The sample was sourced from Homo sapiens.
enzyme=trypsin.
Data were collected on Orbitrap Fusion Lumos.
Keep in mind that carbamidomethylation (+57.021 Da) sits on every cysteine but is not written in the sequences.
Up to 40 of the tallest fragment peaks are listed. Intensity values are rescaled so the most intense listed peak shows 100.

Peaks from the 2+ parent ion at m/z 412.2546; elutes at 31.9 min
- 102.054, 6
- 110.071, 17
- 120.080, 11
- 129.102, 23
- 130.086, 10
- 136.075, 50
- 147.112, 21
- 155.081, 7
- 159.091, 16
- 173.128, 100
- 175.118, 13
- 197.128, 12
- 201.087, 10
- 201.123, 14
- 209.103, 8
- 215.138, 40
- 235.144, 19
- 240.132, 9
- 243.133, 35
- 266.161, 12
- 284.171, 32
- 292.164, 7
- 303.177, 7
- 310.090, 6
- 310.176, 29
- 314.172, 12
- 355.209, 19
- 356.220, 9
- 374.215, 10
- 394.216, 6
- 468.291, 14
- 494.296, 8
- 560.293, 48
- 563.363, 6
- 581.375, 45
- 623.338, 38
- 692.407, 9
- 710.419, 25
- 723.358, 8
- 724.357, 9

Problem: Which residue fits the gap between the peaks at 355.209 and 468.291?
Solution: Gap: 113.082 | Match: leucine or isoleucine (L/I) | Residue mass: 113.084

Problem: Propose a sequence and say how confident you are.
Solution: IELLAHK
Estimated confidence: 99%

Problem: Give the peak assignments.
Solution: 147.11 (y1); 284.17 (y2); 355.21 (y3); 468.29 (y4); 581.38 (y5); 710.42 (y6); 243.13 (b2); 356.22 (b3); 129.10 (y1-H2O); 130.09 (y1-NH3); 266.16 (y2-H2O); 692.41 (y6-H2O); 215.14 (a2); 102.05 (imm E); 110.07 (imm H)

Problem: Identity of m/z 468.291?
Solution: m/z 468.291 represents y4, namely the last 4 residues (LAHK), charge 1+.

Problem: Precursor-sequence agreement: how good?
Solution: Since the calculated m/z is 412.2554, the error works out to -2.1 ppm.

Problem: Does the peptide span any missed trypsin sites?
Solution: It has none.